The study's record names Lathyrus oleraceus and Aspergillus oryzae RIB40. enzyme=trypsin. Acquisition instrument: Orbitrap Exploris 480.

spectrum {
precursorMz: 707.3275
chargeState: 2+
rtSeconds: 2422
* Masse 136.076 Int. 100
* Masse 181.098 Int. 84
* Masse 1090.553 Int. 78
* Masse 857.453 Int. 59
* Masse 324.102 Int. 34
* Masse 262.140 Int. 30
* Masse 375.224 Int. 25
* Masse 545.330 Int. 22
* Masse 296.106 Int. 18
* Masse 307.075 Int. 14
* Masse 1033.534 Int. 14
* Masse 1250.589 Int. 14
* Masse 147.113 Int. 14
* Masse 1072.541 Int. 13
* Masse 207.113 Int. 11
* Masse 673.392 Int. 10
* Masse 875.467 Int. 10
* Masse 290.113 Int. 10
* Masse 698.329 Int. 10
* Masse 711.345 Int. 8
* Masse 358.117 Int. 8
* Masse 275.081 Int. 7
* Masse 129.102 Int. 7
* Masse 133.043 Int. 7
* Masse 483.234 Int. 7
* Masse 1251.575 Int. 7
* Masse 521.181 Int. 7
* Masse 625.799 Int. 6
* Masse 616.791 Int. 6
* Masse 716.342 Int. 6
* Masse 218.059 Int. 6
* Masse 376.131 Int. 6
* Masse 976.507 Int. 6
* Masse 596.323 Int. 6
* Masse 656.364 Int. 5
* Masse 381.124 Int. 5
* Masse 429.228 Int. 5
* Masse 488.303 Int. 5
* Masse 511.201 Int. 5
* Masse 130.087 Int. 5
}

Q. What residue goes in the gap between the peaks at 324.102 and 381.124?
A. With a residue mass of 57.021, glycine (G) matches the gap of 57.022.

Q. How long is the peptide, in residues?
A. A total of 12 residues.

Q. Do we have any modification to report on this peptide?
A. Yes. What should be reported: carbamidomethylation on C2 and oxidation on W6.

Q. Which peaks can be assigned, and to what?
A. y1 +K 147.113, y2 +D 262.140, y3 +I 375.224, y5 +GI 545.330, y6 +Q 673.392, y7 +W(ox) 875.467, y8 +T 976.507, y9 +G 1033.534, y10 +G 1090.553, y11 +C(cam) 1250.589, y11^2 625.799, b2 +YC(cam) 324.102, b3 +G 381.124, y1-18 129.102, y1-17 130.087, y6-17 656.364, y7-18 857.453, y7-18^2 429.228, y10-18 1072.541, y11-18^2 616.791, b5-18 521.181, a2 296.106, p-18^2 698.329, internal C(cam)G 218.059, internal C(cam)GG 275.081, internal C(cam)GGT 376.131, imm. C(cam) 133.043, imm. Y 136.076

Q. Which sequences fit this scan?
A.
1. YC(cam)GGTW(ox)QGIIDK | 0.90

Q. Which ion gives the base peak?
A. Peak at m/z 136.076, assigned imm. Y: the immonium ion of tyrosine.

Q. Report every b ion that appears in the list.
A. b2 and b3.

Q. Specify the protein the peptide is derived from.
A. Alpha-amylase A type-1/2 (amy1, P0C1B3, Aspergillus oryzae), residues 58 to 69; the same sequence is also encoded elsewhere (other genes: 1).

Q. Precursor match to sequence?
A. Theoretical m/z = 707.3270, thus error = +0.7 ppm.